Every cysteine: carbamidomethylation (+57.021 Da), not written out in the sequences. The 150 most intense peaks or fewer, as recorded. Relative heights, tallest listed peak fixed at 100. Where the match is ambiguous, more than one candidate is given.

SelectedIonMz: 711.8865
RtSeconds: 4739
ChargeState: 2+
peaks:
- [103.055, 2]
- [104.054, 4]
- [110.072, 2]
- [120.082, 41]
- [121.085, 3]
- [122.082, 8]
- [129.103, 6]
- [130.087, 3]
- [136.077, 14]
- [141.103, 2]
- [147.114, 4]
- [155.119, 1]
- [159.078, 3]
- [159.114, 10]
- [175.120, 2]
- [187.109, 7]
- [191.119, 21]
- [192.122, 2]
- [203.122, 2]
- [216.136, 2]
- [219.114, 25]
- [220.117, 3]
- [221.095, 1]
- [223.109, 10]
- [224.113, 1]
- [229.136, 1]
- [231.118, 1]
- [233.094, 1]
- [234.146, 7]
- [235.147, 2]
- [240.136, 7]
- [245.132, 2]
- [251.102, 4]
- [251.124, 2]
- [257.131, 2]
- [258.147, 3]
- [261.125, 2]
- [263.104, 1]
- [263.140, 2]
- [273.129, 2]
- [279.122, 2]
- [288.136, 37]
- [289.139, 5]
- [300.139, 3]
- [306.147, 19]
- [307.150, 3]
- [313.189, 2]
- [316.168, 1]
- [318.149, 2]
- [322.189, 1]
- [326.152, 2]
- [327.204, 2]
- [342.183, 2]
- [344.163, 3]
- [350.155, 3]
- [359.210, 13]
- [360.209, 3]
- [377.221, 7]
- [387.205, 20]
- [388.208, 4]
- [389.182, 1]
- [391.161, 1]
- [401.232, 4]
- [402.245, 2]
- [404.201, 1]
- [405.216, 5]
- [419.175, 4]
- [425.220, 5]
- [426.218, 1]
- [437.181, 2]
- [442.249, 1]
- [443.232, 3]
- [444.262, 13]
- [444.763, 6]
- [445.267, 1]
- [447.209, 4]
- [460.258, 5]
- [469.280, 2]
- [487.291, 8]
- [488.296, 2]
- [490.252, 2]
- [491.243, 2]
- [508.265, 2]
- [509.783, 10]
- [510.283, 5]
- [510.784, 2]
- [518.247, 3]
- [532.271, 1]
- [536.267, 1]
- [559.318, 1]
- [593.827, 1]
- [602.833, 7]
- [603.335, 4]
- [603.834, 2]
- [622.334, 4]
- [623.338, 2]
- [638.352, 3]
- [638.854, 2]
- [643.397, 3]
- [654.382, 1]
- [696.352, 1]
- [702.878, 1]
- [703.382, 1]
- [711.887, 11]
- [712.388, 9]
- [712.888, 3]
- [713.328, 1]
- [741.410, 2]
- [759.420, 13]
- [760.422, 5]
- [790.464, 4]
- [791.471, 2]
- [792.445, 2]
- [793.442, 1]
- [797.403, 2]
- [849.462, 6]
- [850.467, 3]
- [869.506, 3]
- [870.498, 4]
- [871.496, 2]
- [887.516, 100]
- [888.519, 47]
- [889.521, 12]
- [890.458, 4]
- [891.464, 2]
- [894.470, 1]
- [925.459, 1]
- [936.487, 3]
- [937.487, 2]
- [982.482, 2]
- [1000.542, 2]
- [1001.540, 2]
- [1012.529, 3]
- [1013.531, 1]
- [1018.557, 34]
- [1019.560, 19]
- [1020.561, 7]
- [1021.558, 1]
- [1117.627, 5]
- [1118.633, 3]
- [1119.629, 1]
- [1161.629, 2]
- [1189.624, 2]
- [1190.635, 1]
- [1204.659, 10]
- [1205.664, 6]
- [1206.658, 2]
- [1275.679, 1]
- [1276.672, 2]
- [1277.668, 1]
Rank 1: FASVMPFRPGVSK
Confidence: firm
Other candidates: none
PTMs: none
Chemical formula: C66H103N17O16S
Monoisotopic mass: 1421.7489 Da
Error: +6.7 ppm
Bonds covered: 10 of 12
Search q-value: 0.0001
Precursor neutral mass: 1421.758 Da
Stretches of unproven order: P9-V11
Peak assignments: {"104.054": "imm(M)", "120.082": "imm(F)", "121.085": "imm(F) isotope", "129.103": "y1-H2O", "130.087": "y1-NH3", "147.114": "y1", "159.078": "internal-AS", "159.114": "internal-SV-CO", "187.109": "internal-SV", "191.119": "a2", "192.122": "a2 isotope", "203.122": "internal-VM-CO", "216.136": "y2-H2O", "219.114": "b2", "220.117": "b2 isotope", "231.118": "internal-VM", "234.146": "y2", "240.136": "internal-ASV-H2O", "245.132": "internal-PF", "258.147": "internal-ASV", "288.136": "b3-H2O", "289.139": "b3-H2O isotope", "300.139": "internal-SVM-H2O", "306.147": "b3", "307.150": "b3 isotope", "318.149": "internal-SVM", "377.221": "a4", "387.205": "b4-H2O", "388.208": "b4-H2O isotope", "401.232": "internal-PFR", "405.216": "b4", "444.262": "y8²⁺", "444.763": "y8²⁺ isotope", "445.267": "y8²⁺ 2nd isotope", "469.280": "y5-H2O", "487.291": "y5", "488.296": "y5 isotope", "508.265": "b9-H2O²⁺", "509.783": "y9²⁺", "510.283": "y9²⁺ isotope", "510.784": "y9²⁺ 2nd isotope", "518.247": "b5-H2O", "532.271": "internal-MPFR", "559.318": "y10²⁺", "593.827": "y11-H2O²⁺", "602.833": "y11²⁺", "603.335": "y11²⁺ isotope", "603.834": "y11²⁺ 2nd isotope", "638.352": "y12²⁺", "638.854": "y12²⁺ isotope", "643.397": "y6", "702.878": "prec-H2O²⁺", "703.382": "prec-H2O²⁺ isotope", "711.887": "prec²⁺", "712.388": "prec²⁺ isotope", "712.888": "prec²⁺ 2nd isotope", "790.464": "y7", "791.471": "y7 isotope", "869.506": "y8-H2O", "887.516": "y8", "888.519": "y8 isotope", "889.521": "y8 2nd isotope", "936.487": "b8", "937.487": "b8 isotope", "1000.542": "y9-H2O", "1001.540": "y9-H2O isotope", "1018.557": "y9", "1019.560": "y9 isotope", "1020.561": "y9 2nd isotope", "1021.558": "y9 3rd isotope", "1117.627": "y10", "1118.633": "y10 isotope", "1119.629": "y10 2nd isotope", "1161.629": "a11", "1189.624": "b11", "1190.635": "b11 isotope", "1204.659": "y11", "1205.664": "y11 isotope", "1206.658": "y11 2nd isotope"}
Another precursor seems to contribute: YDYGGATSFGMVR (2+, m/z 712.33): y1 175.120, y6 696.352, y7 797.403, y9 925.459, y10 982.482

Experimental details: The study covers Ixodes scapularis and Oryctolagus cuniculus. Experimental condition: extract: urea protein extract, trypsin digest. Protease for the digest: trypsin. Spectra were acquired on Q Exactive HF.